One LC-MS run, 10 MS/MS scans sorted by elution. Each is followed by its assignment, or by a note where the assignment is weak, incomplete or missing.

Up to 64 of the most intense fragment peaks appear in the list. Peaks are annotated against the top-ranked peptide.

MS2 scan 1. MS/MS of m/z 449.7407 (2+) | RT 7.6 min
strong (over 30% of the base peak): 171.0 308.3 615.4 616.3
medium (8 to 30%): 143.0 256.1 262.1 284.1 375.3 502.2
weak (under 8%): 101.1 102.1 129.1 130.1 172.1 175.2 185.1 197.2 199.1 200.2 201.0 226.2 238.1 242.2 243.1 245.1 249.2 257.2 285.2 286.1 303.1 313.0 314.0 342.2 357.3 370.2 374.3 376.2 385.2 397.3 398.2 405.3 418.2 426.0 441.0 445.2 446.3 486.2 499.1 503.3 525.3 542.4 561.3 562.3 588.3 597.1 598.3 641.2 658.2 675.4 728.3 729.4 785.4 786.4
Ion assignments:
615.4,y5
308.3,y5 2+
728.3,y6 +I
785.4,y7 +G
171.0,b2 +LG
502.2,b5 +IDC
129.1,y1-H2O
143.0,a2
256.1,a3
284.1,y2 or b3
503.3,b5 13C
616.3,y5 13C
729.4,y6 13C
786.4,y7 13C
First choice: LGIDCLHK
Confidence in the match: 60%

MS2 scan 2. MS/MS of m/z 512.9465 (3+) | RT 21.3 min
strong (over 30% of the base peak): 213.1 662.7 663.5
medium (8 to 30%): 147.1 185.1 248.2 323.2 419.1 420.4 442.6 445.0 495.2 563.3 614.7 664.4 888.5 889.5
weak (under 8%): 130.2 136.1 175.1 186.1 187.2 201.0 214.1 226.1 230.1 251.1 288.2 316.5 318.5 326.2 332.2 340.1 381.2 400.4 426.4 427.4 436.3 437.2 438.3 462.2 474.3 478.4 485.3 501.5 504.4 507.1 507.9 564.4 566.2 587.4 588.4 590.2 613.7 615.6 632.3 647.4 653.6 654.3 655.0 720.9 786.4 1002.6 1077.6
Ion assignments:
147.1,y1 +K
248.2,y2 +T
462.2,y4 +TI
563.3,y5 +T
888.5,y8 +PEV
445.0,y8 2+
1002.6,y9 +N
614.7,y11 2+ +PK
662.7,y12 2+ +P
442.6,y12 3+
213.1,b2 +PD
230.1,y2-H2O
632.3,b6-NH3
185.1,a2
564.4,y5 13C
First choice: PDPPKNPEVTTITK
Confidence in the match: 99%

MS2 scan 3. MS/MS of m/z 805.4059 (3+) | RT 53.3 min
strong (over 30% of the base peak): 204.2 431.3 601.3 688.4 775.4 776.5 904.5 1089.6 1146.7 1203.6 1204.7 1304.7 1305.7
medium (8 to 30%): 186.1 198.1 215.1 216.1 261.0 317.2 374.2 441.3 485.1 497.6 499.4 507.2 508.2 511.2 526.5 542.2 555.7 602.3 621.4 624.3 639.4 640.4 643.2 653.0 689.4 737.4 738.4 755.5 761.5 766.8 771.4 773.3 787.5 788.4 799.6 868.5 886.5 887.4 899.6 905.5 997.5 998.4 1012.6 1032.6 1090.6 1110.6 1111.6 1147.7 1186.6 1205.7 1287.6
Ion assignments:
204.2,y2 +GK
317.2,y3 +L
431.3,y4 +N
601.3,y6 +GL
688.4,y7 +S
775.4,y8 +S
904.5,y9 +E
1032.6,y10 +Q
1089.6,y11 +G
1146.7,y12 +G
1203.6,y13 +G
1304.7,y14 +T
653.0,y14 2+
216.1,b2 +KS
511.2,b4 +S[Phospho]K
624.3,b5 +L
737.4,b6 +I
868.5,b7 +M
997.5,b8 +E
499.4,b8 2+
1110.6,b9 +L
555.7,b9 2+
186.1,y2-H2O
886.5,y9-H2O
1186.6,y13-NH3
1287.6,y14-NH3
198.1,b2-H2O
639.4,b6-H3PO4
899.6,b8-H3PO4
1012.6,b9-H3PO4
771.4,b15-H3PO4 2+
799.6,prec-H2O 3+
689.4,y7 13C
776.5,y8 13C
887.4,y9-H2O 13C
905.5,y9 13C
998.4,b8 13C
1090.6,y11 13C
1111.6,b9 13C
1147.7,y12 13C
1204.7,y13 13C
1305.7,y14 13C
First choice: KSS[Phospho]KLIMELTGGGQESSGLNLGK
Confidence in the match: 30%
Other candidates: KS[Phospho]SKLIMELTGGGQESSGLNLGK - 30%
Positional isomers that this scan does not fully resolve.

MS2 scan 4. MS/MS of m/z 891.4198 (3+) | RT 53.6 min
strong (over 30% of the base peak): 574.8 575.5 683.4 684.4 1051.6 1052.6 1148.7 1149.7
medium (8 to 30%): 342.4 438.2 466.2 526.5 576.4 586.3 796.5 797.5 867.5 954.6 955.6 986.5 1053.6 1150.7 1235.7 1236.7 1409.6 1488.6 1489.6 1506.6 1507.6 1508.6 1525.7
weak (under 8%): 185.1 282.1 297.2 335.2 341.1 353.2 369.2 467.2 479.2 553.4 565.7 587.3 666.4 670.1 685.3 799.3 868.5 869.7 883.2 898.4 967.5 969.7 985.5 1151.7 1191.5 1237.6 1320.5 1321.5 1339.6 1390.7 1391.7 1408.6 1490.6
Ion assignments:
586.3,y6
683.4,y7 +P
342.4,y7 2+
796.5,y8 +L
867.5,y9 +A
954.6,y10 +S
1051.6,y11 +P
526.5,y11 2+
1148.7,y12 +P
574.8,y12 2+
1235.7,y13 +S
666.4,y7-NH3
341.1,b4-H2O
1191.5,b11-H2O
1320.5,b12-H2O
1321.5,b12-NH3
1339.6,b13-H3PO4
1506.6,b14-H2O
986.5,b19-H2O 2+
1409.6,a13
684.4,y7 13C
1507.6,b14-H2O 13C
First choice: EAGTT[Phospho]PAKDEEEVSPPSALPPGLGSR
Confidence in the match: 75%
Other candidates: EAGT[Phospho]TPAKDEEEVSPPSALPPGLGSR - 15%
Positional isomers that this scan does not fully resolve.

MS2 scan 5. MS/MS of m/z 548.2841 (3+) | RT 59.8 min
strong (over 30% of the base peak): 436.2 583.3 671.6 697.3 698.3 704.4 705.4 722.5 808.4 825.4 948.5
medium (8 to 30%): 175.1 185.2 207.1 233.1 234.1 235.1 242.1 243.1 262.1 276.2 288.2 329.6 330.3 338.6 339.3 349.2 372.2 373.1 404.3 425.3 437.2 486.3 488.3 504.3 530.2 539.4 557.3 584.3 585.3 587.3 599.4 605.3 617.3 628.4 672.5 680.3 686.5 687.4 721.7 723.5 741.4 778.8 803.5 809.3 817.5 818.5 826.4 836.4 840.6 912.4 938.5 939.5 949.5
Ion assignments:
262.1,y2 +DK
349.2,y3 +S
175.1,y3 2+
436.2,y4 +S
583.3,y5 +F
697.3,y6 +N
825.4,y7 +Q
938.5,y8 +L
276.2,b2 +FK
504.3,b4 +LD
605.3,b5 +T
704.4,b6 +V
817.5,b7 +L
530.2,b9 2+ +QN
680.3,y6-NH3
486.3,b4-H2O
587.3,b5-H2O
686.5,b6-H2O
437.2,y4 13C
584.3,y5 13C
698.3,y6 13C
705.4,b6 13C
818.5,b7 13C
826.4,y7 13C
First choice: FKLDTVLQNFSSDK at M+1
Confidence in the match: 35%
Other candidates: FKLDTVLQN[Deamidated]FSSDK - 25%; FKLDTVLQ[Deamidated]NFSSDK - 20%

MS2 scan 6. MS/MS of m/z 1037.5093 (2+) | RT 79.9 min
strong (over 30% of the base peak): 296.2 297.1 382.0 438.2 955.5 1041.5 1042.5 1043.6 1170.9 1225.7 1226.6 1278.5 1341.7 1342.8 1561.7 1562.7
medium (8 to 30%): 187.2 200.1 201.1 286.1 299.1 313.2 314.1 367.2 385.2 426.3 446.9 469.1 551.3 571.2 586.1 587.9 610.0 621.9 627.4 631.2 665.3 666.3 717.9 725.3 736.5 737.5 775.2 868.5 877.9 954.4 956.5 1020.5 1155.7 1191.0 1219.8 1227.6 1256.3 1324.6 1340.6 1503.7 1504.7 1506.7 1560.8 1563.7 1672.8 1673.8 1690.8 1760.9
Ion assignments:
438.2,y4
551.3,y5 +I
666.3,y6 +N[Deamidated]
737.5,y7 +A
868.5,y8 +M
955.5,y9 +S
1042.5,y10 +S
1226.6,y12 +AL
1341.7,y13 +D
1504.7,y14 +Y
1561.7,y15 +G
1760.9,y17 +AQ
314.1,b3 +VTI
385.2,b4 +A
1324.6,y13-NH3
1672.8,y16-NH3
296.2,b3-H2O
1506.7,b15-NH3
1690.8,b17-NH3
286.1,a3
367.2,y3 or b4-H2O
956.5,y9 13C
1043.6,y10 13C
1227.6,y12 13C
1342.8,y13 13C
1562.7,y15 13C
1673.8,y16-NH3 13C
First choice: VTIAQGYDALSSMAN[Deamidated]IAGYK
Confidence in the match: 95%

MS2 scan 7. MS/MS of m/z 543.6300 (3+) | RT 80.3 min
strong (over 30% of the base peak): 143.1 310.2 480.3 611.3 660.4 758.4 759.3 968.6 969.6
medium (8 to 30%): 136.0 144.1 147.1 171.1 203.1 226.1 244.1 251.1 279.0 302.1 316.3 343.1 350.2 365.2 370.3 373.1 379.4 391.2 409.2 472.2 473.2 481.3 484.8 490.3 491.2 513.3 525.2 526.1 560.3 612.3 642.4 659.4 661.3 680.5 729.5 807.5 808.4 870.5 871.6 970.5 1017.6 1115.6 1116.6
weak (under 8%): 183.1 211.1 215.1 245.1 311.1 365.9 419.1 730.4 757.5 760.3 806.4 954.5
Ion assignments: nothing assigned
First choice: unidentified

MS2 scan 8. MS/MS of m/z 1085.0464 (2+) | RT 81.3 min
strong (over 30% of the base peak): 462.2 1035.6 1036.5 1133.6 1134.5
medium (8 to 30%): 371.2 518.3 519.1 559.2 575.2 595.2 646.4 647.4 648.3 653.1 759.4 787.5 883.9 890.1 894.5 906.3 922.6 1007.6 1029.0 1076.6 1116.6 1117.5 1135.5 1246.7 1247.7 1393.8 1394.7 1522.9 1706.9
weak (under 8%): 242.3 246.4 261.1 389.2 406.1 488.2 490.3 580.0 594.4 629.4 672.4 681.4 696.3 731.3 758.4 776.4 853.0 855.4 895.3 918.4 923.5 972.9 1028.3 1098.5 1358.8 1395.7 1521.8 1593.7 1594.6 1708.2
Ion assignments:
261.1,y2 +NK
462.2,y4 +SN
575.2,y5 +I
646.4,y6 +A
1036.5,y9 +MMQ
1133.6,y10 +P
1246.7,y11 +L
1393.8,y12 +F
1521.8,y13 +Q
242.3,b2 +KI
371.2,b3 +E
518.3,b4 +F
647.4,b5 +E
922.6,b7 +QF
1035.6,b8 +L
1394.7,b11 +PMM
1522.9,b12 +Q
1593.7,b13 +A
1706.9,b14 +I
1116.6,y10-NH3
758.4,b6-NH3
490.3,a4
894.5,a7
1007.6,a8
923.5,b7 13C
1117.5,y10-NH3 13C
1134.5,y10 13C
1247.7,y11 13C
1395.7,b11 13C
1594.6,b13 13C
First choice: KIEFEQFLPMMQAISNNK at M+1
Confidence in the match: 90%

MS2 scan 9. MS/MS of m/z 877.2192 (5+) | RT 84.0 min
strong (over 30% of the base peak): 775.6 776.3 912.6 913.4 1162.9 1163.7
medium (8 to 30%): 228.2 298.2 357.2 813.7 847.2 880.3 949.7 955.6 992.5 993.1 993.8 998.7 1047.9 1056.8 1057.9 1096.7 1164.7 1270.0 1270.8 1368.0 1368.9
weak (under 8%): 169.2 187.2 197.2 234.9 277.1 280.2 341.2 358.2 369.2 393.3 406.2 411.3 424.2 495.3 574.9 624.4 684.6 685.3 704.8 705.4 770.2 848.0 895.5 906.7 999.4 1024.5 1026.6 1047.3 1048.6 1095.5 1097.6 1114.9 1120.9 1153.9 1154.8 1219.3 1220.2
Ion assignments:
1056.8,y17 2+
775.6,y19 3+ +PD
1219.3,y20 2+ +I
1270.0,y21 2+ +T
847.2,y21 3+
1368.0,y23 2+ +PV
912.6,y23 3+
228.2,b2 +LN
357.2,b3 +E
895.5,b7
1024.5,b8 +E
1095.5,b9 +A
955.6,y7-NH3 or y24 3+
992.5,y16 2+ or y25-H2O 3+
1162.9,y19 2+ or y29 3+
358.2,b3 13C
First choice: LNEIDFYEAFM[Oxidation]EEPVTIPDKPNSEEEIVNFVEEHRR at M+1
Confidence in the match: 65%
Other candidates: LNEIDFYEAFM[Oxidation]EEPVTIPDKPNSEEEIVN[Deamidated]FVEEHRR - 10%; LNEIDFYEAFM[Oxidation]EEPVTIPDKPN[Deamidated]SEEEIVNFVEEHRR - 10%

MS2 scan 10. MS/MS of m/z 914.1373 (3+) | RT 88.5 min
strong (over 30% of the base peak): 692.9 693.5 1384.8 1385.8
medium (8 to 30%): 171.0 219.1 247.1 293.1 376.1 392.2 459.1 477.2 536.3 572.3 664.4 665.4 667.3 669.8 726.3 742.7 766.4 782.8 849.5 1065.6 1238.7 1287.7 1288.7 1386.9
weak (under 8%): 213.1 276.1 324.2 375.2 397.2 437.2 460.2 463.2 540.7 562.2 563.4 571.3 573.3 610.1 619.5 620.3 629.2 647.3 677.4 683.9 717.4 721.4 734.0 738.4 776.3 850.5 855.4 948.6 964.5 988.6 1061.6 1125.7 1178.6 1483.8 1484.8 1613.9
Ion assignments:
397.2,y3 +HLK
664.4,y6 +PAV
849.5,y8 +GQ
948.6,y9 +V
1061.6,y10 +L
1287.7,y12 +PE
1384.8,y13 +P
692.9,y13 2+
1483.8,y14 +V
742.7,y14 2+
247.1,b2 +DM
376.1,b3 +E
477.2,b4 +T
647.3,b6 +IG
683.9,y13-H2O 2+
459.1,b4-H2O
572.3,b5-H2O
629.2,b6-H2O
776.3,b7-H2O
219.1,a2
669.8,b12-H2O 2+ or b12-NH3 2+
766.4,a7 or b14-H2O 2+
460.2,b4-H2O 13C
573.3,b5-H2O 13C
665.4,y6 13C
850.5,y8 13C
1288.7,y12 13C
1385.8,y13 13C
1484.8,y14 13C
First choice: DMETIGFAVYEVPPELVGQPAVHLK at M+1
Confidence in the match: 85%

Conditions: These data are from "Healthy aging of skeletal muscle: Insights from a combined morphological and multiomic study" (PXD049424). The origin of the sample is Homo sapiens. Conditions of this sample: material: skeletal muscle biopsy; clinical group: healthy (no neuromuscular disorder); extract: whole tissue protein lysate, tryptic digest. The digestion used trypsin. Mass spectrometer: Orbitrap Fusion Lumos. Fragmentation method: HCD. Low-resolution MS/MS; allow 0.5 m/z on fragment masses.